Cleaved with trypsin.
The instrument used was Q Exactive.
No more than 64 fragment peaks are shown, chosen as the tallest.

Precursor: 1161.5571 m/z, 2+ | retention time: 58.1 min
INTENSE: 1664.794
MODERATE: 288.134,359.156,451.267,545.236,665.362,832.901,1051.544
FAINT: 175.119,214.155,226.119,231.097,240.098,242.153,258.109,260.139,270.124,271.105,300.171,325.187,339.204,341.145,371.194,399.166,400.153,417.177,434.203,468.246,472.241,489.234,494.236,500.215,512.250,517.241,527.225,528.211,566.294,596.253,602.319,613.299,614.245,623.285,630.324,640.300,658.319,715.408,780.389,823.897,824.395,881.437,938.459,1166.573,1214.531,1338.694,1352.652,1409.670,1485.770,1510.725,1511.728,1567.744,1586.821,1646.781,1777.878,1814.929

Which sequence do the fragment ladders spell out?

The precursor ion (m/z 1161.5571, charge 2+) has a neutral mass of 2321.100 Da.

With water plus a proton (19.018) as the starting point, the y ladder from the C-terminus reads:
y1 175.119: +156.101 = R
y3 451.267: +276.148 = possibly L/I + Y
y4 566.294: +115.027 = D
y5 665.362: +99.068 = V
y6 780.389: +115.027 = D
y7 881.437: +101.048 = T
y8 938.459: +57.022 = G
y9 1051.544: +113.085 = L/I
y10 1166.573: +115.029 = D
y11 1352.652: +186.079 = W
y12 1409.670: +57.018 = G
y13 1510.725: +101.055 = T
y14 1567.744: +57.019 = G
y15 1664.794: +97.050 = P
y16 1777.878: +113.084 = L/I
From the last y ion to the intact peptide (MH+): 544.23 = an unassigned stretch

b series | from N-terminus | start H+ (1.007):
b2 288.134: +287.127 = possibly M + R, or T + W
b3 417.177: +129.043 = E
b4 545.236: +128.059 = Q
b5 658.319: +113.083 = L/I

Sequence with mass gaps: (287.127 Da)EQLPGTGWDLGTDVD(276.148 Da)R. Any L could be I.

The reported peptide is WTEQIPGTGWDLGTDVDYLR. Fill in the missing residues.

The gap of 287.127 is WT, calculated 287.127.
The gap of 276.148 is YL, calculated 276.147.
The peptide's calculated mass is 2321.096 Da.

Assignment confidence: almost certain, 99%
Peak labels: y1 at 175.119, y3 at 451.267, y4 at 566.294, y5 at 665.362, y6 at 780.389, y7 at 881.437, y8 at 938.459, y9 at 1051.544, y10 at 1166.573, y11 at 1352.652, y12 at 1409.670, y13 at 1510.725, y14 at 1567.744, y15 at 1664.794, y15++ at 832.901, y16 at 1777.878, b2 at 288.134, b3 at 417.177, b4 at 545.236, b5 at 658.319, y15-H2O at 1646.781, y15-H2O++ at 823.897, y15-NH3++ at 824.395, b2-H2O at 270.124, b3-H2O at 399.166, b4-H2O at 527.225, b4-NH3 at 528.211, a2 at 260.139, a4 at 517.241, a5 at 630.324, int. TE at 231.097, int. EQ-H2O at 240.098, int. EQ at 258.109, int. QIP at 339.204, int. TEQ-H2O at 341.145, int. TEQ at 359.156, int. EQI at 371.194, int. EQIP at 468.246, int. TEQI at 472.241, y13 iso1 at 1511.728